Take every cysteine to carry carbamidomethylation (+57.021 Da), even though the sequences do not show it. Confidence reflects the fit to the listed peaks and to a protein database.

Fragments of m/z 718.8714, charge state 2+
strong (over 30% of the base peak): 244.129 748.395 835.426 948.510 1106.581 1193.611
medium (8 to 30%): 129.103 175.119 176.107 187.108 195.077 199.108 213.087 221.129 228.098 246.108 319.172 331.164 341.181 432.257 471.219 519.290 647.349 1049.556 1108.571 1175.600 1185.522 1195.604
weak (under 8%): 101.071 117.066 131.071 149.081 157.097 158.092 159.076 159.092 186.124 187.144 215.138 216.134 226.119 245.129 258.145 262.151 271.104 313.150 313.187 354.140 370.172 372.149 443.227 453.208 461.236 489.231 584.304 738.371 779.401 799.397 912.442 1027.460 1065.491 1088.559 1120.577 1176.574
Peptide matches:
1. SGVSGTLSTQSLGSR (0.99)
Mods: none | Elemental formula: C57H101N19O24 | Mass error: +1.1 ppm | Intensity explained: 74% | Bonds covered: 12 of 14 | Protein: Protein Aster-A (Gramd1a, Q8VEF1) | Organism: Mus musculus | Order not fixed by the main ion series: S1-V3
What each peak is: 175.119 y1, 262.151 y2, 319.172 y3, 432.257 y4, 519.290 y5, 647.349 y6, 748.395 y7, 835.426 y8, 948.510 y9, 1049.556 y10, 1106.581 y11, 1193.611 y12, 244.129 b3, 331.164 b4, 489.231 b6, 1175.600 b13, 158.092 y1-NH3, 226.119 b3-H2O, 313.150 b4-H2O, 370.172 b5-H2O, 471.219 b6-H2O, 584.304 b7-H2O, 117.066 a2, 216.134 a3, 461.236 a6, 129.103 internal-GV-CO, 157.097 internal-GV, 159.076 internal-GT, 187.108 internal-VS, 187.144 internal-TL-CO, 215.138 internal-TL, 228.098 internal-SGT-H2O, 246.108 internal-SGT, 258.145 internal-SLG, 101.071 immonium Q

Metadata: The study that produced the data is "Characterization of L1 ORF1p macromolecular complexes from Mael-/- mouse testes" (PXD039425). The sample derives from Mus musculus. Cleavage enzyme: trypsin. The mass spectrometer used was Q Exactive, with HCD as the fragmentation method.